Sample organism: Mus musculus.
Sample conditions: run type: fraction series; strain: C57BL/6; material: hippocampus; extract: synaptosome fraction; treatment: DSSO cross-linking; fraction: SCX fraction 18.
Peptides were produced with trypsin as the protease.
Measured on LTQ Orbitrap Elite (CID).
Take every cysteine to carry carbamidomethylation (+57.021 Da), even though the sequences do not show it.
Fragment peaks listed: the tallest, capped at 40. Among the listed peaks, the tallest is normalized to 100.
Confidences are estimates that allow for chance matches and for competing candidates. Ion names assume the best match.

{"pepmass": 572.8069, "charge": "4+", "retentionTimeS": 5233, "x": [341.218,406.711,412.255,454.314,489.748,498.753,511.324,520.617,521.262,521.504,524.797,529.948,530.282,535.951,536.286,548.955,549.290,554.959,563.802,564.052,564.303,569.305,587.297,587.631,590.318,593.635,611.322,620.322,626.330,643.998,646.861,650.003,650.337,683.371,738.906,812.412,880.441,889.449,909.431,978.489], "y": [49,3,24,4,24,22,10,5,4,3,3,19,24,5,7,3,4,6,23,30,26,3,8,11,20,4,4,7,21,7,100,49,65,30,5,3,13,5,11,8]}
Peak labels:
341.218: y3
412.255: y4
511.324: y5
683.371: y7
812.412: y8
406.711: y8(2+)
498.753: y10(2+)
454.314: b4
524.797: b9(2+)
590.318: b10(2+)
646.861: b11(2+)
738.906: b13(2+)
535.951: b14(3+)
554.959: b15(3+)
889.449: b16(2+)
626.330: b17(3+)
650.003: b18(3+)
978.489: y10-18
489.748: y10-18(2+)
880.441: b16-18(2+)
536.286: b14(3+) iso1
650.337: b18(3+) iso1
Proposed peptide: RIIAPPERDMLPSEGDVAPPK
ID confidence: 0.99
Next best: -
PTMs: none; Chemical formula: C100H166N28O31S; Calculated mass: 2287.1995 Da; Precursor mass error: -0.4 ppm; Explained intensity: 71%; Backbone bonds with an ion: 10 of 20; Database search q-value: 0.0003; Protein match: Capping protein inhibiting regulator of actin like (Cracdl, E9Q3M9); Residues: 476-496; Protein's organism: Mus musculus; Neutral mass: 2287.198 Da; Order taken from the database: R1-A4, P5-D9, P12-S13, P19-K21